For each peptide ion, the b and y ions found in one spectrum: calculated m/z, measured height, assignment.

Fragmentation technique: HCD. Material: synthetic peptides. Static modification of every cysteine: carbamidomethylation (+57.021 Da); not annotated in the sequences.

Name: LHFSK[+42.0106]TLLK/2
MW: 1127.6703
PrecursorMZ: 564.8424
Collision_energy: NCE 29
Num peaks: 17
147.113 160 y1
251.150 779 b2
260.197 80 y2
373.281 30 y3
378.706 30 b6++
398.219 150 b3
435.248 10 b7++
474.329 50 y4
508.300 879 y8++
644.434 50 y5
655.356 10 b5
731.466 260 y6
756.404 70 b6
869.488 110 b7
878.535 999 y7
982.572 80 b8
1015.594 40 y8

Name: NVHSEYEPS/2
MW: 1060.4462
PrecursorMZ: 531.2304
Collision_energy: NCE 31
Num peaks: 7
106.050 20 y1
203.103 999 y2
351.178 130 b3
438.210 70 b4
567.252 110 b5
730.315 180 b6
859.358 330 b7

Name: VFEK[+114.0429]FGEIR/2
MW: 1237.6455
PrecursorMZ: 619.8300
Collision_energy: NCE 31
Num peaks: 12
175.119 160 y1
247.144 270 b2
288.203 270 y2
432.240 100 y6++
474.267 370 y4
496.762 50 y7++
570.296 280 y8++
618.325 50 b4
621.336 739 y5
863.473 529 y6
992.516 999 y7
1139.584 230 y8

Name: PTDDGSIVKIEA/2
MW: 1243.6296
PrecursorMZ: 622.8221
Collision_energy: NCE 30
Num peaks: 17
199.108 583 b2
219.098 250 y2
314.135 375 b3
429.162 624 b4
460.277 749 y4
513.777 666 b10++
559.345 291 y5
573.215 250 b6
578.298 791 b11++
686.299 500 b7
759.461 208 y7
785.368 999 b8
816.483 208 y8
913.463 541 b9
931.509 166 y9
1046.536 583 y10
1147.584 624 y11

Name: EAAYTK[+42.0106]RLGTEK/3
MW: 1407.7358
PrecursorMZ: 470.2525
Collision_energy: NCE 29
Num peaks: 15
147.113 90 y1
201.087 40 b2
276.155 20 y2
352.208 50 y6++
377.203 20 y3
434.225 40 y4
437.261 170 y7++
487.785 999 y8++
547.309 40 y5
569.317 579 y9++
604.835 400 y10++
640.354 60 y11++
703.410 10 y6
873.515 30 y7
974.563 50 y8

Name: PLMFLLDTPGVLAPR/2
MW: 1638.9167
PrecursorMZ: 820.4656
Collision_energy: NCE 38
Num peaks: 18
175.119 40 y1
211.144 999 b2
272.172 130 y2
342.185 450 b3
343.209 70 y3
456.293 60 y4
489.253 220 b4
555.361 20 y5
602.337 60 b5
612.383 40 y6
709.436 390 y7
810.483 679 y8
925.510 340 y9
1038.594 360 y10
1151.678 210 y11
1298.747 170 y12
1429.787 110 y13
1542.871 20 y14

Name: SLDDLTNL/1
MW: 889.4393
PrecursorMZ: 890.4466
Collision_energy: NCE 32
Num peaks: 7
201.123 619 b2
246.145 160 y2
316.150 460 b3
347.193 160 y3
431.177 999 b4
544.261 240 b5
645.309 200 b6

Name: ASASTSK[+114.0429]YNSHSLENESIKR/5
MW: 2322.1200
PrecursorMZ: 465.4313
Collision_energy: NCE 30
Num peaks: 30
159.076 999 b2
175.119 360 y1
230.114 70 b3
252.169 130 y4++
303.214 190 y2
359.196 70 y9+++
373.711 120 y6++
404.883 120 y10+++
416.298 200 y3
438.233 120 y7++
471.908 100 y12+++
503.330 380 y4
526.262 370 y13+++
538.291 330 y9++
606.820 240 y10++
606.975 180 y14+++
632.373 90 y5
635.985 629 y15+++
650.336 220 y11++
669.668 300 y16+++
698.679 150 y17+++
707.358 320 y12++
746.416 280 y6
751.368 90 y19+++
788.889 839 y13++
875.458 280 y7
909.958 110 y14++
953.474 190 y15++
988.542 130 y8
1075.574 190 y9

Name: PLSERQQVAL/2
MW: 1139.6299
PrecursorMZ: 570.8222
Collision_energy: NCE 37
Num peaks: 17
132.102 230 y1
203.139 190 y2
211.144 310 b2
298.176 70 b3
356.193 70 b6++
420.222 749 b7++
427.219 20 b4
469.756 90 b8++
505.275 50 b9++
583.320 90 b5
711.378 150 b6
839.437 539 b7
843.468 80 y7
930.500 999 y8
938.505 150 b8
1009.543 80 b9
1043.584 430 y9

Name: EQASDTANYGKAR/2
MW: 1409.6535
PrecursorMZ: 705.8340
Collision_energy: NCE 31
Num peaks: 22
175.119 110 y1
246.156 165 y2
258.108 483 b2
329.146 165 b3
374.251 44 y3
390.212 11 y7++
416.178 22 b4
431.272 296 y4
440.735 154 y8++
498.249 66 y9++
531.205 44 b5
541.765 187 y10++
577.283 384 y11++
594.336 252 y5
641.313 99 y12++
703.289 11 b7
708.379 439 y6
779.416 461 y7
880.464 593 y8
995.490 461 y9
1082.522 801 y10
1153.560 999 y11

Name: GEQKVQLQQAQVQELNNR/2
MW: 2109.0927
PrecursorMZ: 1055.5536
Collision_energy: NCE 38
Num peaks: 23
175.119 270 y1
187.071 480 b2
289.162 320 y2
315.130 669 b3
403.205 300 y3
443.225 220 b4
516.289 470 y4
542.293 999 b5
645.331 310 y5
669.362 30 b12++
670.352 220 b6
773.390 519 y6
783.436 140 b7
872.458 430 y7
898.492 60 y15++
911.495 60 b8
1000.517 410 y8
1071.554 769 y9
1199.613 659 y10
1327.671 799 y11
1440.755 609 y12
1568.814 629 y13
1667.882 250 y14